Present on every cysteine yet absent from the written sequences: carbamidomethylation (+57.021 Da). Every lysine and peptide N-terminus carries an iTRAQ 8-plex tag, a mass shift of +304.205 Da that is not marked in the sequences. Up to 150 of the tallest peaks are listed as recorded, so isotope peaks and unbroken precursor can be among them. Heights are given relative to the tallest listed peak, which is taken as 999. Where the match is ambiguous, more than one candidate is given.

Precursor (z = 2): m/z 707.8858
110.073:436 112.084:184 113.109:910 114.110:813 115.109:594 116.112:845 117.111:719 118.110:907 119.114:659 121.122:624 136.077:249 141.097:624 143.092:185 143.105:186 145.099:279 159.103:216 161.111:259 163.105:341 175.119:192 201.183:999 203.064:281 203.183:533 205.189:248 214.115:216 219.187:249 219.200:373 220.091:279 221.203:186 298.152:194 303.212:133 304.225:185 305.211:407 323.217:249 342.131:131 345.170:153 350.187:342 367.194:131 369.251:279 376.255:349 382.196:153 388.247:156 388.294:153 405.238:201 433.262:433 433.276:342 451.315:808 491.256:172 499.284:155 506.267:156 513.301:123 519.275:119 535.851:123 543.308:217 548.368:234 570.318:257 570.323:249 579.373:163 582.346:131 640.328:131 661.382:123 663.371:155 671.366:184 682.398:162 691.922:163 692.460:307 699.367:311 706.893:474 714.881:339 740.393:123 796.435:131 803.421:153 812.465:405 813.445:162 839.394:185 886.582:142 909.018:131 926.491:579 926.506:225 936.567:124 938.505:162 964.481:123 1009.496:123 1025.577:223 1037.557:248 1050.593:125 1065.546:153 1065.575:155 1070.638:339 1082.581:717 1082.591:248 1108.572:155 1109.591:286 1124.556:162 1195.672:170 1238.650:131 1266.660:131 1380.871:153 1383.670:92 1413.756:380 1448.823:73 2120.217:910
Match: QHEINVGISN
ID confidence: very high, 99%
PTMs: only the fixed ones | Elemental formula: C53[13C]7H99N18[15N]O20 | Monoisotopic mass: 1413.7519 Da | Mass error: +3.6 ppm | Bond coverage: 8 of 9 | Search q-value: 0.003
Assigned peaks: Imm-H at 110.073; tag reporter at 113.109; tag reporter at 114.110; tag reporter at 115.109; tag reporter at 116.112; tag reporter at 117.111; tag reporter at 118.110; tag reporter at 119.114; tag reporter at 121.122; y2-NH3 at 203.064; y2 at 220.091; tag ion at 305.211; b1 at 433.276; b2 at 570.323; a3 at 671.366; b3 at 699.367; b4 at 812.465; b5 at 926.506; y9-H2O at 964.481; b6 at 1025.577; b7-NH3 at 1065.575; b7 at 1082.591; b8 at 1195.672

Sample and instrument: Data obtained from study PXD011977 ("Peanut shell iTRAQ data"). The sample material stems from Arachis hypogaea. Digestion enzyme: trypsin. Measured on TripleTOF 5600.